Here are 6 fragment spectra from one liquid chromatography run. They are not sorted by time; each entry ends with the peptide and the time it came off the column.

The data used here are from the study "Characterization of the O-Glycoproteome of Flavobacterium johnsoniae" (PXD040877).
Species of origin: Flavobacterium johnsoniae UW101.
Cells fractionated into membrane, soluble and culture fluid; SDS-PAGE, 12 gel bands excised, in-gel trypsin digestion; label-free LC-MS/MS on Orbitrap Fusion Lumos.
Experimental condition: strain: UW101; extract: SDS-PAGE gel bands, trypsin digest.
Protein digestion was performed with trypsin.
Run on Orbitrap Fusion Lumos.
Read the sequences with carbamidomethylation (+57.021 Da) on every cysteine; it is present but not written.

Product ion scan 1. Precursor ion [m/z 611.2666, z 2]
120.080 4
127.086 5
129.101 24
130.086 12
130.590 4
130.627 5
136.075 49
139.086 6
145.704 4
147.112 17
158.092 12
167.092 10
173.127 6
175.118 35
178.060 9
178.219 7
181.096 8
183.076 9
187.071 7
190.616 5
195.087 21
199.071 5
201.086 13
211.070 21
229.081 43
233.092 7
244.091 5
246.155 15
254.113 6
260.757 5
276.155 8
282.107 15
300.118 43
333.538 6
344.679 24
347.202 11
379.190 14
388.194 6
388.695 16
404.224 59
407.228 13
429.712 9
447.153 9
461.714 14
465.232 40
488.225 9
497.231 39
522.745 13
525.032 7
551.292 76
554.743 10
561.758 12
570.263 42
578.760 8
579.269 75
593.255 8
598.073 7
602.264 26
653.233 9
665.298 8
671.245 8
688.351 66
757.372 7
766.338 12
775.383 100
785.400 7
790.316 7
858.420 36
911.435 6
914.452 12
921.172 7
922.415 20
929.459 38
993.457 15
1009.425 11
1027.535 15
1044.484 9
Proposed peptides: {"[Acetyl]-ADAM[Oxidation]SHFGTAR": "90%"}
Ions assigned: 120.080 [imm F], 158.092 [y1-NH3+], 175.118 [y1+], 187.071 [internal DA], 201.086 [a2+], 211.070 [b2-H2O+], 229.081 [b2+], 246.155 [y2+], 282.107 [b3-H2O+], 300.118 [b3+], 344.679 [y6++], 347.202 [y3+], 379.190 [y7-H2O++], 388.194 [y7++], 404.224 [y4+], 429.712 [y8-CH4SO++], 447.153 [b4+], 461.714 [y8++], 465.232 [y9-CH4SO++], 488.225 [y9-H2O++], 497.231 [y9++], 522.745 [y10-CH4SO++], 551.292 [y5+], 554.743 [y10++], 579.269 [p-CH4SO++], 602.264 [p-H2O++], 653.233 [b6-H2O+], 671.245 [b6+], 688.351 [y6+], 757.372 [y7-H2O+], 775.383 [y7+], 858.420 [y8-CH4SO+], 922.415 [y8+], 929.459 [y9-CH4SO+], 993.457 [y9+], 1044.484 [y10-CH4SO+]
Retention time: 21.9 min

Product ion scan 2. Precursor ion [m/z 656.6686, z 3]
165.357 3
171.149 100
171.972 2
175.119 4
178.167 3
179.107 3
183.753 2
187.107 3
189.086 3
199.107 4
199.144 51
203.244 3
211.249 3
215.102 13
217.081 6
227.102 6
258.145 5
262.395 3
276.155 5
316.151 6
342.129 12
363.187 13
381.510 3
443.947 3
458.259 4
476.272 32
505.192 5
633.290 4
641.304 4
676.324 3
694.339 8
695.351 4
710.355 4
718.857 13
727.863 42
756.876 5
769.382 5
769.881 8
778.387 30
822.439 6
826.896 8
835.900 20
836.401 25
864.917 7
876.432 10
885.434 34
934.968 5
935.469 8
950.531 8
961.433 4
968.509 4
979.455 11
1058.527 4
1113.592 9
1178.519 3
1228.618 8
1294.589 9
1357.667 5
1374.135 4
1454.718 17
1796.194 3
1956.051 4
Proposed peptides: {"VVVDTPEDYKKW[Dioxidation]LSEK": "90%"}
Ions assigned: 171.149 [a2+], 187.107 [internal VD-CO], 189.086 [internal DT-CO], 199.107 [internal TP], 199.144 [b2+], 215.102 [internal VD], 217.081 [internal DT], 227.102 [internal PE], 258.145 [y2-H2O+], 276.155 [y2+], 316.151 [internal VDT], 342.129 [internal PED], 363.187 [y3+], 458.259 [y4-H2O+], 476.272 [y4+], 505.192 [internal PEDY], 633.290 [internal PEDYK], 676.324 [y5-H2O+], 694.339 [y5+], 718.857 [y11-H2O++], 727.863 [y11++], 769.382 [y12-H2O++], 769.881 [y12-H2O++ M+1], 778.387 [y12++], 822.439 [y6+], 826.896 [y13-H2O++], 835.900 [y13++], 836.401 [y13++ M+1], 876.432 [y14-H2O++], 885.434 [y14++], 934.968 [y15++], 935.469 [y15++ M+1], 950.531 [y7+], 1113.592 [y8+], 1228.618 [y9+], 1357.667 [y10+], 1454.718 [y11+]
Retention time: 31.8 min

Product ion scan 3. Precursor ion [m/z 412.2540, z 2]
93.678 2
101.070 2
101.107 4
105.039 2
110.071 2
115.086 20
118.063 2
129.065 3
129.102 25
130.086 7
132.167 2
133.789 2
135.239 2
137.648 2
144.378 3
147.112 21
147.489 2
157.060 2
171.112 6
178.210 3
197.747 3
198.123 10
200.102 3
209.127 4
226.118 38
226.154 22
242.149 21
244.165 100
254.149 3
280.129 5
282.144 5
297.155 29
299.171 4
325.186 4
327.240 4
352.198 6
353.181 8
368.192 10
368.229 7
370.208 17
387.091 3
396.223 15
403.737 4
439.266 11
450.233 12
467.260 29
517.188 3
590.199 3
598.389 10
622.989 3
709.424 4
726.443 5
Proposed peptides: {"PQAVAIPK": "99%"}
Ions assigned: 101.070 [imm Q], 101.107 [imm K], 129.102 [y1-H2O+], 130.086 [y1-NH3+], 147.112 [y1+], 171.112 [internal AV], 198.123 [a2+], 200.102 [internal QA], 226.118 [b2+], 226.154 [y2-H2O+], 242.149 [internal AVA], 244.165 [y2+], 280.129 [b3-NH3+], 297.155 [b3+], 299.171 [internal QAV], 368.229 [a4+], 370.208 [internal QAVA], 396.223 [b4+], 403.737 [p-NH3++], 439.266 [a5+], 450.233 [b5-NH3+], 467.260 [b5+], 598.389 [y6+], 709.424 [y7-NH3+], 726.443 [y7+]
Retention time: 35.1 min

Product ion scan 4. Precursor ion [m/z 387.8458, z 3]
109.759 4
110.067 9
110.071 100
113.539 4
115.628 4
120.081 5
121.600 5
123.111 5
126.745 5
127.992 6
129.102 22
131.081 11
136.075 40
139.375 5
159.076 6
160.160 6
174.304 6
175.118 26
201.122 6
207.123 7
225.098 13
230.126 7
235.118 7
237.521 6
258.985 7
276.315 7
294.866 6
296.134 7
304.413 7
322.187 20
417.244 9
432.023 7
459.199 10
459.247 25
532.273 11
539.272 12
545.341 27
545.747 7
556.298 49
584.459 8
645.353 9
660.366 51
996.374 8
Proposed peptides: {"HSAYM[Oxidation]PHFR": "99%"}
Ions assigned: 110.071 [imm H], 120.081 [imm F], 131.081 [internal SA-CO], 136.075 [imm Y], 159.076 [internal SA], 175.118 [y1+], 207.123 [internal PH-CO], 225.098 [b2+], 230.126 [y3++], 235.118 [internal PH], 296.134 [b3+], 322.187 [y2+], 459.199 [b4+], 459.247 [y3+], 539.272 [y4-NH3+], 556.298 [y4+]
Retention time: 21.6 min

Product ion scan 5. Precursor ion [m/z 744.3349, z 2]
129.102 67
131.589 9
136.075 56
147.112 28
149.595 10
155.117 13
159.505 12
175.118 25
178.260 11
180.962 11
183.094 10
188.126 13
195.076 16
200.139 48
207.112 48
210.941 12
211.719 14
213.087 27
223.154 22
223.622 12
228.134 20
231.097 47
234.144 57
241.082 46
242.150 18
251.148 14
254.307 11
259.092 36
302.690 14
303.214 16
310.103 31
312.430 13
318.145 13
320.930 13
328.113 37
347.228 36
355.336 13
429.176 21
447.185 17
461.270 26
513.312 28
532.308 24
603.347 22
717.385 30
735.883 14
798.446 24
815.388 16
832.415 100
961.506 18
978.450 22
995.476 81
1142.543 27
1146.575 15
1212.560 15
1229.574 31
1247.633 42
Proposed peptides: {"EESFYDNAANLSK": "99%"}
Ions assigned: 129.102 [y1-H2O+], 136.075 [imm Y], 147.112 [y1+], 200.139 [internal NL-CO], 228.134 [internal NL], 231.097 [a2+], 234.144 [y2+], 241.082 [b2-H2O+], 259.092 [b2+], 328.113 [b3-H2O+], 347.228 [y3+], 461.270 [y4+], 532.308 [y5+], 603.347 [y6+], 717.385 [y7+], 815.388 [y8-NH3+], 832.415 [y8+], 978.450 [y9-NH3+], 995.476 [y9+], 1142.543 [y10+], 1212.560 [y11-NH3+], 1229.574 [y11+]
Retention time: 33.8 min

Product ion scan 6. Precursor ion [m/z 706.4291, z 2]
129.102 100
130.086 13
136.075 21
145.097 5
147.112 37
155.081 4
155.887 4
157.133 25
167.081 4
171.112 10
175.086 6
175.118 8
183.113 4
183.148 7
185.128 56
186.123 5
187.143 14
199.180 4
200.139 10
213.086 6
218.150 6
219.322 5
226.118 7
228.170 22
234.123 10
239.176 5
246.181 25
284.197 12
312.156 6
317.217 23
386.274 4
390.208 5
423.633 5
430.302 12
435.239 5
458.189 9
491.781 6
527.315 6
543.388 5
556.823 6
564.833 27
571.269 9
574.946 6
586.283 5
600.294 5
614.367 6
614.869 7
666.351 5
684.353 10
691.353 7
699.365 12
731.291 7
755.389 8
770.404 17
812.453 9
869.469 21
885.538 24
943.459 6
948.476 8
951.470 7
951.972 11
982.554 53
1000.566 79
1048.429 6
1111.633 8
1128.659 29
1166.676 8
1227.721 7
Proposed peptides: {"ALVKN[Deamidated]NEVLIAVK": "99%"}
Ions assigned: 129.102 [y1-H2O+], 130.086 [y1-NH3+], 147.112 [y1+], 157.133 [a2+], 171.112 [internal AV], 185.128 [b2+], 228.170 [y2-H2O+], 246.181 [y2+], 284.197 [b3+], 317.217 [y3+], 430.302 [y4+], 435.239 [b8++], 458.189 [internal N[Deamidated]NEV], 491.781 [b9++], 527.315 [b5+], 543.388 [y5+], 564.833 [y10++], 614.367 [y11++], 614.869 [y11++ M+1], 770.404 [b7+], 869.469 [b8+], 885.538 [y8+], 982.554 [b9+], 1000.566 [y9+], 1111.633 [y10-NH3+], 1128.659 [y10+], 1166.676 [b11+], 1227.721 [y11+]
Retention time: 34.6 min